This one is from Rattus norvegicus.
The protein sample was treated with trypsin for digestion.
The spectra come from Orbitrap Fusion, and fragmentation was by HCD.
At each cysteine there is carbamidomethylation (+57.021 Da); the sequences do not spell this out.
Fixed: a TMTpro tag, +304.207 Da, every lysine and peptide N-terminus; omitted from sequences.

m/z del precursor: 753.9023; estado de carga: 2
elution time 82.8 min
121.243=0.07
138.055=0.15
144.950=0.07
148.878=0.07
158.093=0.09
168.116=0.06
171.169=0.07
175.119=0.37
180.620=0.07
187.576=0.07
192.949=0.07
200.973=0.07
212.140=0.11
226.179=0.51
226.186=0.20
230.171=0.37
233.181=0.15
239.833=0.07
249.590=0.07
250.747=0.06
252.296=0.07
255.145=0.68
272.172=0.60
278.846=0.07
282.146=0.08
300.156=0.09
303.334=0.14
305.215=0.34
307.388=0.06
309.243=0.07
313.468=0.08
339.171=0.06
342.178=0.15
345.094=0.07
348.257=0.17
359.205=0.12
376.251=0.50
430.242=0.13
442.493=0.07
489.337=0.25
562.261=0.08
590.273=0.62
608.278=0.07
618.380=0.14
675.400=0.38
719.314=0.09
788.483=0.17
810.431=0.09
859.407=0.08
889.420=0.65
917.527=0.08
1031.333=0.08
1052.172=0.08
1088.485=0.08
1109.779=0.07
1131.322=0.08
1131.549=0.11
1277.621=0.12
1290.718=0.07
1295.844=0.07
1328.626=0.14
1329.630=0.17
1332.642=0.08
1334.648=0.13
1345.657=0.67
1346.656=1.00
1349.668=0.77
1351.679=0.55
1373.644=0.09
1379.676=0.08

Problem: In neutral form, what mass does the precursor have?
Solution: 1505.790 Da. Working: subtract the proton mass 1.00728 from the m/z, then multiply by 2.

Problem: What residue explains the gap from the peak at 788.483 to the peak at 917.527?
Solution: Observed 129.044, residue mass 129.043, matched to glutamate (E).

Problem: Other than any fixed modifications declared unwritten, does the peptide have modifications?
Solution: No modifications to list.

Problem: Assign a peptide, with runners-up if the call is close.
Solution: {"ALEGIECASPR": "99%"}

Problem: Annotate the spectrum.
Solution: 158.09 y1-17, 175.12 y1, 255.15 y2-17, 272.17 y2, 282.15 int LEG-18, 300.16 int LEG, 305.22 cleaved tag, 342.18 y3-17, 348.26 a1, 359.21 y3, 376.25 b1, 430.24 y4, 489.34 b2, 590.27 y5, 618.38 b3, 675.40 b4, 719.31 y6, 788.48 b5, 889.42 y8, 917.53 b6, 1131.55 y10

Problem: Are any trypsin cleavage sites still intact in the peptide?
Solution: No.

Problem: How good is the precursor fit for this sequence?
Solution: The theoretical m/z is 753.8989, which gives an error of +4.5 ppm.

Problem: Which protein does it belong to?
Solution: TM2 domain-containing protein 2 (Tm2d2, Q566R2), residues 122 to 132.

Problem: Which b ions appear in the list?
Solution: b1, b2, b3, b4, b5 and b6.